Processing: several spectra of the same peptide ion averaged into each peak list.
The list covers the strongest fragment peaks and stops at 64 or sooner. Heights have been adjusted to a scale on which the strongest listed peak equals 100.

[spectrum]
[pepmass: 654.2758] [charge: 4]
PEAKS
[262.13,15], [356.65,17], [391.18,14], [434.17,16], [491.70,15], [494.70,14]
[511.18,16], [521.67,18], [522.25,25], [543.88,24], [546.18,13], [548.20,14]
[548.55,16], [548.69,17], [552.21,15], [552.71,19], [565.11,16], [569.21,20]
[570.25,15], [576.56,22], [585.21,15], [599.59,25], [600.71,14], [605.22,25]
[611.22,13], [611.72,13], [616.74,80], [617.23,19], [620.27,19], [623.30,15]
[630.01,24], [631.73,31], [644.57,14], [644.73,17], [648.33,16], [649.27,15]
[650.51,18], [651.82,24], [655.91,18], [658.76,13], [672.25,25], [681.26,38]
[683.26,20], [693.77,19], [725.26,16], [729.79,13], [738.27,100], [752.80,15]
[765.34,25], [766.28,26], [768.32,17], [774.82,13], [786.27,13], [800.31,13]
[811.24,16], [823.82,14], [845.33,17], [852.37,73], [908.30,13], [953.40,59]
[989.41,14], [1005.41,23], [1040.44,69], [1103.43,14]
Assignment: KGGHESDGYGDEENVSTSDQPYDK
Assignment confidence: high
Modifications: none
Monoisotopic mass: 2613.0739 Da
Bond coverage: 12 of 23
Residues whose order the peaks leave open: K1-G8, Y9-G10, D19-Q20, P21-Y22, D23-K24
Peak identities: [(262.13, "y2"), (494.70, "b10++"), (522.25, "y4"), (552.21, "b11++"), (552.71, "b11++ isotope"), (570.25, "y10++"), (616.74, "b12++"), (617.23, "b12++ isotope"), (672.25, "b13-H2O++"), (681.26, "b13++"), (738.27, "b14++"), (765.34, "y6"), (768.32, "b8"), (852.37, "y7"), (953.40, "y8"), (1040.44, "y9"), (1103.43, "b11")]

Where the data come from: Species of origin: Zea mays. Fragmentation technique: CID.